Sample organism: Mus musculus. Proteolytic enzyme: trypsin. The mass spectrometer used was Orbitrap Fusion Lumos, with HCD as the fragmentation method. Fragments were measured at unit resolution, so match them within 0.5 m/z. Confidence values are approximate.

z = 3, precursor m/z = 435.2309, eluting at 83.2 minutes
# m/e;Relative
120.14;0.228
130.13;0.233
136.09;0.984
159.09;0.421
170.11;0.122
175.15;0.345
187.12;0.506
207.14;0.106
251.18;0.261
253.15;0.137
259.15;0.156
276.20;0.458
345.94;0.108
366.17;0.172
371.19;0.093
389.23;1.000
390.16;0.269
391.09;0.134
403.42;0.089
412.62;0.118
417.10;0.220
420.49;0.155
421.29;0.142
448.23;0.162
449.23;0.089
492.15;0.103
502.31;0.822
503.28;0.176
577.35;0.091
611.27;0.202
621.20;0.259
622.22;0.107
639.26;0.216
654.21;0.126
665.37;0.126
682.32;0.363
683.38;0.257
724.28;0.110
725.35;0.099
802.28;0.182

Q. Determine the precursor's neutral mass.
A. 1302.671 Da [(m/z − 1.00728) × 3].

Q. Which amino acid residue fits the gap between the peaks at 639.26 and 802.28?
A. The gap comes to 163.02. The residue that fits is tyrosine (Y), residue mass 163.06.

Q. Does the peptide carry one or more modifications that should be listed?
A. The answer is no.

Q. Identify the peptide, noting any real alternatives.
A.
* IHDWSYLITR [0.99]

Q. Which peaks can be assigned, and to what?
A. 136.09 = Y immonium, 159.09 = W immonium, 175.15 = y1, 251.18 = b2, 259.15 = y2-NH3, 276.20 = y2, 366.17 = b3, 371.19 = y3-H2O, 389.23 = y3, 390.16 = y3 13C, 502.31 = y4, 503.28 = y4 13C, 639.26 = b5, 665.37 = y5, 802.28 = b6